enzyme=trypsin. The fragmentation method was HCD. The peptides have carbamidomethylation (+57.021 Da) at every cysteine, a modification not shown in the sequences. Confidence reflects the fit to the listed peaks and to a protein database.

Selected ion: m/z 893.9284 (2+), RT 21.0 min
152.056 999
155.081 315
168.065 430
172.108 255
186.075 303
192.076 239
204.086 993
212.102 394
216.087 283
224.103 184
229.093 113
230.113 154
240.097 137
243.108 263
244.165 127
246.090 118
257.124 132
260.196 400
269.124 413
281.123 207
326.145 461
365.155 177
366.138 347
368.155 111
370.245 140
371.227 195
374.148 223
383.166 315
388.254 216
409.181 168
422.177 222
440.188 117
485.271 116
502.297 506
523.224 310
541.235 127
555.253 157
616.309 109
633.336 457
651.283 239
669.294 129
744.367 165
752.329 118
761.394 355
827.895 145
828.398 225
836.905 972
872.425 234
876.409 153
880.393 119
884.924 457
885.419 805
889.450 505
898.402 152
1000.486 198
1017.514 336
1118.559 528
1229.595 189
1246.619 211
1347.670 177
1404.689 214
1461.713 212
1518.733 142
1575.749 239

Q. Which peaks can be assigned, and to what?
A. 836.905 y16++, 885.419 precursor-NH3++, 1118.559 y9, 502.297 y4, 889.450 y7, 326.145 b5, 633.336 y5, 884.924 precursor-H2O++, 269.124 b4, 260.196 y2, 212.102 b3, 761.394 y6, 1017.514 y8, 383.166 b6, 155.081 internal-GP, 523.224 b8-H2O, 243.108 internal-NQ, 1575.749 y15, 651.283 b9-H2O, 872.425 y7-NH3, 828.398 y16-NH3++, 374.148 internal-QMN, 422.177 b7-H2O, 388.254 y3, 1404.689 y12, 1461.713 y13, 1246.619 y10, 1000.486 y8-NH3, 371.227 y3-NH3, 1229.595 y10-NH3, 365.155 b6-H2O, 1347.670 y11, 744.367 y6-NH3, 230.113 internal-TQ, 898.402 b11, 827.895 y16-H2O++, 1518.733 y14, 370.245 y3-H2O, 257.124 internal-QQ, 669.294 b9, 541.235 b8, 880.393 b11-H2O, 752.329 b10-H2O, 246.090 internal-MN, 440.188 b7, 485.271 y4-NH3, 229.093 internal-GGGG, 616.309 y5-NH3

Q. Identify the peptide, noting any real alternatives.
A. GGPGGGGTQTQQQMNQLK [very high, 99%]

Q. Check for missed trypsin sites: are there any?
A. None.